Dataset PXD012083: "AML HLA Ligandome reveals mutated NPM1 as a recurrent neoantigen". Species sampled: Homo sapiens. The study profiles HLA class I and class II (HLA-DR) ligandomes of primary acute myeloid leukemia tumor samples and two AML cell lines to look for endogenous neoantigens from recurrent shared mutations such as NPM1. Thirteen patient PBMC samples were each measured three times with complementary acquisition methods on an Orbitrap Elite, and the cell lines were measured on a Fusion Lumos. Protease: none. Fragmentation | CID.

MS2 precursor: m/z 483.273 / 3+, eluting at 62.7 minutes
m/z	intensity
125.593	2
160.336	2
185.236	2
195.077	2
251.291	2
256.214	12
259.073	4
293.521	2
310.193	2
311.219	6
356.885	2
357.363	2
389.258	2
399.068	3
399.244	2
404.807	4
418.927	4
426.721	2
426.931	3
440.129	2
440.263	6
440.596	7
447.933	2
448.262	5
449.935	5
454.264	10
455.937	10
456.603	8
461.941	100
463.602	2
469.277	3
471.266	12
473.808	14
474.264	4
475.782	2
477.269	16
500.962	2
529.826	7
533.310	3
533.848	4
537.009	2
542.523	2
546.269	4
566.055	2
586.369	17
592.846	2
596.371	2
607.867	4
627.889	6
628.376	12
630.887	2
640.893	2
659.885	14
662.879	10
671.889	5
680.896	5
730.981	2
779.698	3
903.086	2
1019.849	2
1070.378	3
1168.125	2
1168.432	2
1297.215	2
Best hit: (ac)-SM(ox)LRLQKRLASS
Probability correct: 99%
Next best: none
Chemical formula: C60H110N20O19S
Theoretical neutral mass: 1446.7977 Da
Explained intensity: 54%
Bonds covered: 8 of 11
Protein match: Large ribosomal subunit protein eL19 (RPL19, P84098)
Neutral mass: 1446.797 Da
Fragment assignments: 259.073 is b2-H2O+ | 440.263 is y11+++ | 440.596 is y11+++ isotope | 461.941 is precursor-CH4SO+++ | 477.269 is precursor-H2O+++ | 529.826 is y9++ | 533.310 is y5+ | 546.269 is b4+ | 586.369 is y10++ | 592.846 is b9++ | 627.889 is y11-CH4SO++ | 628.376 is b10++ | 659.885 is y11++ | 662.879 is b11-H2O++ | 671.889 is b11++